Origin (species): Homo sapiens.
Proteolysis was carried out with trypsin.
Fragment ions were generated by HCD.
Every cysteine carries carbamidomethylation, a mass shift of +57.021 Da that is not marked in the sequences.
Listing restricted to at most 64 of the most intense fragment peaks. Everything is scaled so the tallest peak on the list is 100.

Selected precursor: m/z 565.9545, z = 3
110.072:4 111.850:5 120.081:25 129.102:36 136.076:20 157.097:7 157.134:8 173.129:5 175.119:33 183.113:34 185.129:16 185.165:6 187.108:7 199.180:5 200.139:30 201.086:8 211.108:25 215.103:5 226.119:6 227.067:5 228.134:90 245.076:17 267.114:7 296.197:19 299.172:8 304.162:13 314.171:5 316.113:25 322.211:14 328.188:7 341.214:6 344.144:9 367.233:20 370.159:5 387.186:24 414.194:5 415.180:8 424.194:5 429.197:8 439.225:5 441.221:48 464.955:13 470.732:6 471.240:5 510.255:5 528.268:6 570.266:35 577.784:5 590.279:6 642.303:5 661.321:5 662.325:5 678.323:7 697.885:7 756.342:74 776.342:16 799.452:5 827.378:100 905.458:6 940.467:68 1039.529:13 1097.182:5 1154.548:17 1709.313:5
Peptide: INLAEDVLAWEHER picked at isotope +1
ID confidence: 0.90
Modified residues: none; Formula: C75H115N21O24; Intensity explained: 69%; Source protein: BOS complex subunit NCLN (NCLN, Q969V3); Protein positions: 361-374; Species: Homo sapiens; Residues whose order the peaks leave open: I1-N2
Identified fragments: 175.119 = y_1, 304.162 = y_2, 441.221 = y_3, 570.266 = y_4, 756.342 = y_5, 827.378 = y_6, 414.194 = y_6^2+, 940.467 = y_7, 470.732 = y_7^2+, 1039.529 = y_8, 1154.548 = y_9, 577.784 = y_9^2+, 642.303 = y_10^2+, 228.134 = b_2, 341.214 = b_3, 424.194 = y_3-NH3, 370.159 = y_5-NH3^2+, 211.108 = b_2-NH3, 200.139 = a_2, 157.134 = LA-CO internal, 185.129 = LA internal, 187.108 = DV-CO internal, 201.086 = AE internal, 215.103 = DV internal, 227.067 = ED-H2O internal, 245.076 = ED internal, 299.172 = NLA internal, 314.171 = LAE internal, 316.113 = AED internal, 328.188 = DVL internal, 344.144 = EDV internal, 415.180 = AEDV internal, 429.197 = LAED internal, 110.072 = H immonium